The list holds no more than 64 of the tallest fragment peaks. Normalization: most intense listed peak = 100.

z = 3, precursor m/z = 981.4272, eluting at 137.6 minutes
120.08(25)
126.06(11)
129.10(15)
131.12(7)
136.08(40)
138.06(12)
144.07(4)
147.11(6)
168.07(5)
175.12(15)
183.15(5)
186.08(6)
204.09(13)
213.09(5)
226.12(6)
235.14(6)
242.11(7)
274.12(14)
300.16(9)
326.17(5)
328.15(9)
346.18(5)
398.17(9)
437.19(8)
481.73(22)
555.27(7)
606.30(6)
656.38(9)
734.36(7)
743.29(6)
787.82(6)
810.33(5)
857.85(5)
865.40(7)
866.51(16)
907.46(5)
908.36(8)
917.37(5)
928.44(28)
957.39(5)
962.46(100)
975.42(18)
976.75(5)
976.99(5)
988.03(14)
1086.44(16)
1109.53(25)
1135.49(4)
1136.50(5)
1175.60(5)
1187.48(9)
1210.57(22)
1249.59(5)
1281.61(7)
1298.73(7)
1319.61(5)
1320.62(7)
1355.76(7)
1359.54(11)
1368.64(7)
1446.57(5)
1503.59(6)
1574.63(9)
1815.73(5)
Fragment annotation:
  175.12 y1
  606.30 y5
  734.36 y6
  865.40 y7
  962.46 y8
  481.73 y8++
  1109.53 y9
  555.27 y9++
  1210.57 y10
  1281.61 y11
  1368.64 y12
  328.15 b3
  810.33 b7
  957.39 b8
  1086.44 b9
  1187.48 b10
  1359.54 b12
  1446.57 b13
  1503.59 b14
  1574.63 b15
  787.82 b15++
  917.37 b18++
  743.29 b14-H2O++
  857.85 b17-H2O++
  1815.73 b18-H2O
  908.36 b18-H2O++
  300.16 a3
  975.42 precursor-H2O+++
  346.18 int. TFP
  120.08 immonium F
Candidate: [+42.0106]-GDIEDTHFETGDSGASATFPMQC[+57.0215]SALR, almost certain
Molecular formula: C122H184N34O47S2
Precursor error: +3.5 ppm
Bond coverage: 17 of 26
From protein: Eukaryotic translation initiation factor 5A (eIF5A, Q4F863)
Location: 2-28
Species: Bombyx mori
Measured neutral mass: 2941.260 Da
Order not fixed by the main ion series: G1-I3, E4-H7, G11-D12, C23-L26

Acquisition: The sample was sourced from Bombyx mori. Recorded for this sample: extract: HILIC glycopeptide enrichment, trypsin in-solution digest. Digested with trypsin. Note that the data were acquired on Q Exactive HF with HCD fragmentation.